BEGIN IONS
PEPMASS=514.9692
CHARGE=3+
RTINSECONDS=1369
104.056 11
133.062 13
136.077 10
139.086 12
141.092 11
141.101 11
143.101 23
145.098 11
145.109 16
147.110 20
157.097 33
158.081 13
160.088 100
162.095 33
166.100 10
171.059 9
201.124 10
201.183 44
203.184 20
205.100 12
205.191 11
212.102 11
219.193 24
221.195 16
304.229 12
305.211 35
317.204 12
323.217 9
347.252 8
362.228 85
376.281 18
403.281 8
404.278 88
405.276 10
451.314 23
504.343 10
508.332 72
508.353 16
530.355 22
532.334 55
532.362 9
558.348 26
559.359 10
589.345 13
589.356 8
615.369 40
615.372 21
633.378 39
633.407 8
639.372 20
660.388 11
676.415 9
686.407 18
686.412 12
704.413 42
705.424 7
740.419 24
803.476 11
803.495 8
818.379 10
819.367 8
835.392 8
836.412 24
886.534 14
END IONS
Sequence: (itraq8)-VQTAVTMGK(itraq8)
Estimated probability: 0.99
Mass error: -13.1 ppm | Explained intensity: 35% | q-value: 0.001
Peaks accounted for: b1 at 404.28 | y2 at 508.33 | b2 at 532.33 | b4 at 704.41 | b3 at 633.38 | whole tag at 305.21 | y4 at 740.42 | y1 at 451.31 | b3-H2O at 615.37 | y3 at 639.37 | a1 at 376.28 | b6-H2O at 886.53 | b4-H2O at 686.41 | a2 at 504.34 | b5 at 803.50

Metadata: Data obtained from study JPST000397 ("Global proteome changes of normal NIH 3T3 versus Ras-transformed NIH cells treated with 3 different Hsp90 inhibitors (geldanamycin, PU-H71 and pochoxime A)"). The specimen is from Mus musculus. Sample details: material: cultured fibroblast cells; time: 24 h treatment; medium: DMEM with 10% fetal bovine serum; mixed in run: normal NIH-3T3 and Ras-transformed NIH-3T3 cells treated with vehicle (DMSO), geldanamycin, PU-H71 or pochoxime A. Protease for the digest: trypsin. Instrument | TripleTOF 5600.